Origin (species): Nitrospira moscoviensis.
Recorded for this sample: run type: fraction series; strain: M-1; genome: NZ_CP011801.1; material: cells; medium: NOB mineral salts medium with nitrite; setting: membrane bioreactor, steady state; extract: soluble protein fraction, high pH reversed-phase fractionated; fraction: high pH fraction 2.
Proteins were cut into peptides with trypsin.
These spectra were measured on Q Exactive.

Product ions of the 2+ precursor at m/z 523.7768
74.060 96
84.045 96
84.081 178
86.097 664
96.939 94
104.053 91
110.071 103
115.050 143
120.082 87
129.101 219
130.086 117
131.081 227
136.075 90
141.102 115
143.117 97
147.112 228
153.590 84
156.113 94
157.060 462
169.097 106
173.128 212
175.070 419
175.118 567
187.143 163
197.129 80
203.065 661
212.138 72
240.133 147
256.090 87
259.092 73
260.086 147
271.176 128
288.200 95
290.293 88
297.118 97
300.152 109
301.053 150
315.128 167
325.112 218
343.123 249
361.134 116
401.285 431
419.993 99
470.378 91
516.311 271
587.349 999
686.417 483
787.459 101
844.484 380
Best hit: SDGTVADLLR
How sure: 99%
PTMs: none
Backbone bonds with an ion: 8 of 9
Order not fixed by the main ion series: S1-D2
Explained peaks: imm. T = 74.060 | imm. L/I = 86.097 | a(2) = 175.070 | y(1) = 175.118 | b(2) = 203.065 | b(3) = 260.086 | y(2)-NH3 = 271.176 | y(2) = 288.200 | internal ADL = 300.152 | b(4)-H2O = 343.123 | b(4) = 361.134 | y(3) = 401.285 | y(4) = 516.311 | y(5) = 587.349 | y(6) = 686.417 | y(7) = 787.459 | y(8) = 844.484